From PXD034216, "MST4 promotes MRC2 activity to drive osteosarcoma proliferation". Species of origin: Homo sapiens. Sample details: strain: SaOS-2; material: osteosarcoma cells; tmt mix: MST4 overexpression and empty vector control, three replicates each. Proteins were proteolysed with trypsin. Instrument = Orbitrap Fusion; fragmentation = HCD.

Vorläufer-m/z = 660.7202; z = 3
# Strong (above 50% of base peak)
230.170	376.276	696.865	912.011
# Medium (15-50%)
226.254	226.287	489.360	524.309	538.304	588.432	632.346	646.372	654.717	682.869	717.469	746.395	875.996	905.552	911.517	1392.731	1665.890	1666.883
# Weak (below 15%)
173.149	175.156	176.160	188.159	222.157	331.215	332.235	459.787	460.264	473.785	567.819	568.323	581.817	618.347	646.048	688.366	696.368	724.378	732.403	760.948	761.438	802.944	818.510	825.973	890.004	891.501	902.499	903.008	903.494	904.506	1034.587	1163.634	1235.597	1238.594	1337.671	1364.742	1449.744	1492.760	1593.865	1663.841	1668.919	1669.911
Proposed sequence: [TMT6plex]-TEK[TMT6plex]EESTEVLK[TMT6plex]
P(correct): 0.99
Molecular formula: C78[13C]12H153N16[15N]3O29 | Error: -0.4 ppm | Explained intensity: 50% | Bond coverage: 10 of 10 | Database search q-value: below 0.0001 | Species: Homo sapiens
Assignments:
376.276	y1
489.360	y2
588.432	y3
717.469	y4
818.510	y5
905.552	y6
1034.587	y7
1163.634	y8
760.948	y9^2
331.215	b1
460.264	b2
473.785	b4^2
538.304	b5^2
581.817	b6^2
632.346	b7^2
1392.731	b8
696.865	b8^2
746.395	b9^2
802.944	b10^2
688.366	b8-NH3^2
654.717	precursor-H2O^3
230.170	whole tag